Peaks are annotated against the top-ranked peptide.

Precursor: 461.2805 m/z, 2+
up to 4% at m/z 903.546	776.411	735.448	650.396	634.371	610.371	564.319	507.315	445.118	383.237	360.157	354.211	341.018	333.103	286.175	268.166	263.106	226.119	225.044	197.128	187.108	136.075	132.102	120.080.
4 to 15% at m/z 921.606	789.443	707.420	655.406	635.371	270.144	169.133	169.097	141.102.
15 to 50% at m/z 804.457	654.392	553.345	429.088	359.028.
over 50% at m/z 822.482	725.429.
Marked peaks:
| m/z | ion |
|---|---|
| 822.48 | y8+ |
| 725.43 | y7+ |
| 553.35 | y5+ |
| 654.39 | y6+ |
| 169.10 | y2-H2O+ |
| 270.14 | int(PAT) |
| 169.13 | a2+ |
| 707.42 | y7-H2O+ |
| 197.13 | b2+ |
| 187.11 | y2+ |
| 354.21 | y7-H2O++ |
| 268.17 | b3+ |
| 735.45 | b7+ |
Proposed sequence: VPATPRLPA
Chance of being right: 99%
Modified residues: none; Cleavages seen: 5 of 8; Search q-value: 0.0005; Protein: Translocating chain-associated membrane protein 2 (TRAM2, Q15035); Species: Homo sapiens

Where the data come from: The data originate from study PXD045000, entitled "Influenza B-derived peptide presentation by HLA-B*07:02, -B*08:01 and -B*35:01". Sample species: Homo sapiens. Sample conditions: strain: C1R.B*07:02; material: B-lymphoblastoid cells; genotype: transfected with HLA-B*07:02; treatment: uninfected; extract: HLA class I peptides immunopurified with W6/32 antibody; fraction: pool 2. The workflow contained no protease digestion step. MS/MS acquired on Q Exactive.